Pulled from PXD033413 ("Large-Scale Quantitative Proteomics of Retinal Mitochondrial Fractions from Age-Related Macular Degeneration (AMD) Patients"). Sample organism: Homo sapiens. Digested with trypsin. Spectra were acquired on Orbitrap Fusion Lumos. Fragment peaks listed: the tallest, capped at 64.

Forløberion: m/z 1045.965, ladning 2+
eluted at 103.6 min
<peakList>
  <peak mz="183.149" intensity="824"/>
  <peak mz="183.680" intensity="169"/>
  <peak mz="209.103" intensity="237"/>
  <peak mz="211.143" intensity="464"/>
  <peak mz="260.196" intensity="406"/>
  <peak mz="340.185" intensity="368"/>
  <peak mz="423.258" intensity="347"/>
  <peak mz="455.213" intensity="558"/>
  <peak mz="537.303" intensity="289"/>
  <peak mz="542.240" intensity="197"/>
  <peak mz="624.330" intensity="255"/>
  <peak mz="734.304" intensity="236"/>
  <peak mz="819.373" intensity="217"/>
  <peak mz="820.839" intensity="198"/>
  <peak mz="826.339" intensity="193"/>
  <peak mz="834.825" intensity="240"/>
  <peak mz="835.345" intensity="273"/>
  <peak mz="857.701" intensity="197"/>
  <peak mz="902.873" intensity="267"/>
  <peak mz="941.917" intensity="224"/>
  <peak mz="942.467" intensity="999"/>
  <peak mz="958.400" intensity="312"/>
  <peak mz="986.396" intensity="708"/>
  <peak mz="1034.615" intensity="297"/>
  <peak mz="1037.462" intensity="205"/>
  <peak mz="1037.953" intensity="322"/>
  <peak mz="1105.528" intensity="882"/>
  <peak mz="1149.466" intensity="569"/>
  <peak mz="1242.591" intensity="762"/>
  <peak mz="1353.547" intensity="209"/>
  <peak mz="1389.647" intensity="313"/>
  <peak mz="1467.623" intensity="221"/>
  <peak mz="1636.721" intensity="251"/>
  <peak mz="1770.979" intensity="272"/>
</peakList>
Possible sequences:
* PLEDSC(cam)FHYGFNSNYLK [99%]
Modified residues: carbamidomethylation on C6
Elemental formula: C95H131N23O29S
Bonds covered: 13 of 16
Source protein: Epoxide hydrolase 1 (EPHX1, P07099)
Taxon: Homo sapiens
Cleavage: one end was not made by the enzyme
Order taken from the database: P1-L2, G10-F11, L16-K17
Assigned peaks: 183.149 -> a2 | 211.143 -> b2 | 260.196 -> y2 | 340.185 -> b3 | 423.258 -> y3 | 455.213 -> b4 | 537.303 -> y4 | 542.240 -> b5 | 624.330 -> y5 | 734.304 -> b12^2+ | 826.339 -> b14-NH3^2+ | 834.825 -> b14^2+ | 942.467 -> y8 | 958.400 -> a8 | 986.396 -> b8 | 1037.462 -> precursor-NH3^2+ | 1105.528 -> y9 | 1149.466 -> b9 | 1242.591 -> y10 | 1353.547 -> b11 | 1389.647 -> y11 | 1636.721 -> y13